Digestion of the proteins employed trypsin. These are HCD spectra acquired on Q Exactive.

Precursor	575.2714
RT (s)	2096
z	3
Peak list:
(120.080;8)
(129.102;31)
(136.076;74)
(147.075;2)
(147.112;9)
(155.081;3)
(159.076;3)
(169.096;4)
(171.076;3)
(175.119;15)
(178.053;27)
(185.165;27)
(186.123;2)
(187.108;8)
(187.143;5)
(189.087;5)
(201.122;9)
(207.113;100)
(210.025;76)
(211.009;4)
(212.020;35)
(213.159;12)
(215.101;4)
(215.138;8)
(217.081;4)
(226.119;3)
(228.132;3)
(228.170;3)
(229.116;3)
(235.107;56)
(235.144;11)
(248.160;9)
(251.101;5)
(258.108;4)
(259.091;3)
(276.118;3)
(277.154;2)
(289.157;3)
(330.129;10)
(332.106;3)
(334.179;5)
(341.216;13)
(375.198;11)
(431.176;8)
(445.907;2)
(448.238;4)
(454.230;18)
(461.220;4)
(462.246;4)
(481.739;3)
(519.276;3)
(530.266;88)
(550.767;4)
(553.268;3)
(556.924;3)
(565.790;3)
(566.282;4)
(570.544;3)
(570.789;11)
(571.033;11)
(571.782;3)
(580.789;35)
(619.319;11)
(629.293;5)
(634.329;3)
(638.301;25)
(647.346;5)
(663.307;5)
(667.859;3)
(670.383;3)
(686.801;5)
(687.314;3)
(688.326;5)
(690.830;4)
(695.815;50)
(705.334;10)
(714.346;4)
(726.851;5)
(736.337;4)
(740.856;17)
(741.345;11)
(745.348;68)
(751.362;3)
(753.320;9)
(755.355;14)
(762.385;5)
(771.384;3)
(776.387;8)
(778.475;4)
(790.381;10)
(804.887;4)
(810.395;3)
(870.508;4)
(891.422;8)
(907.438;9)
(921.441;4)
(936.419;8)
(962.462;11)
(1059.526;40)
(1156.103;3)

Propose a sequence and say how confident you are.
AYVDDTPAEQMKAER
Probability correct: 0.99

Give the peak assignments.
| m/z | ion |
|---|---|
| 136.076 | immonium Y |
| 169.096 | internal PA |
| 175.119 | y1 |
| 187.108 | internal VD-CO |
| 189.087 | internal DT-CO |
| 207.113 | a2 |
| 215.101 | internal VD |
| 217.081 | internal DT |
| 235.107 | b2 |
| 258.108 | internal EQ |
| 330.129 | internal VDD |
| 332.106 | internal DDT |
| 334.179 | b3 |
| 375.198 | y3 |
| 431.176 | internal VDDT |
| 481.739 | y8(2+) |
| 530.266 | y9(2+) |
| 571.782 | y10-H2O(2+) |
| 580.789 | y10(2+) |
| 629.293 | y11-H2O(2+) |
| 634.329 | y5 |
| 638.301 | y11(2+) |
| 686.801 | y12-H2O(2+) |
| 695.815 | y12(2+) |
| 736.337 | y13-H2O(2+) |
| 745.348 | y13(2+) |
| 762.385 | y6 |
| 891.422 | y7 |
| 962.462 | y8 |
| 1059.526 | y9 |

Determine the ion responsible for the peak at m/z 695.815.
The ion y12(2+) gives the peak at m/z 695.815; it corresponds to the last 12 residues (DDTPAEQMKAER), charge 2+.